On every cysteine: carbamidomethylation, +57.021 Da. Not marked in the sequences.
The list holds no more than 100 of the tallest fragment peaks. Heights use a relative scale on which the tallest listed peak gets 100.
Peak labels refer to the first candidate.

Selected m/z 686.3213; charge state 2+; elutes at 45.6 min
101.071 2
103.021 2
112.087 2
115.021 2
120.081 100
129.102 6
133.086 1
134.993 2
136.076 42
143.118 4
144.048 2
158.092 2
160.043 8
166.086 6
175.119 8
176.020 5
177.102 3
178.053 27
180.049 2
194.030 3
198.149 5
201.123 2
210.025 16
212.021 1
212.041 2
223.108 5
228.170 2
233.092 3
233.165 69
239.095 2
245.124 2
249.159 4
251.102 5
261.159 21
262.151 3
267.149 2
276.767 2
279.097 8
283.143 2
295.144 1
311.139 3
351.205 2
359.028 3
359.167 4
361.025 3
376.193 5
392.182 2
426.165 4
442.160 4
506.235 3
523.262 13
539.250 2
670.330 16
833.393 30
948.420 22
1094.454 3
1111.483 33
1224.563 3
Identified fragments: 112.087: imm(R-NH3), 120.081: imm(F), 136.076: imm(Y), 158.092: y1-NH3, 175.119: y1, 233.165: a2, 245.124: y2-NH3, 251.102: YD-CO internal, 261.159: b2, 262.151: y2, 267.149: FF-CO internal, 279.097: YD internal, 283.143: YF-CO internal, 295.144: FF internal, 311.139: YF internal, 359.167: y3-NH3, 376.193: y3, 392.182: LYD internal, 426.165: DYF internal, 442.160: YDY internal, 506.235: y4-NH3, 523.262: y4, 539.250: b4, 670.330: y5, 833.393: y6, 948.420: y7, 1094.454: y8-NH3, 1111.483: y8, 1224.563: y9
Peptide call: FLYDYFFNSR, probability 99%
Formula: C68H86N14O17 | Monoisotopic mass: 1370.6295 Da | Mass error: -1.1 ppm | Explained intensity: 77% | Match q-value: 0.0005 | Neutral mass: 1370.628 Da | Order not fixed by the main ion series: none

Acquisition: Derived from Macrostomum lignano. Conditions of this sample: strain: DV1; material: adhesive footprints. Digestion protease: trypsin. The spectra come from Q Exactive, and fragmentation was by HCD.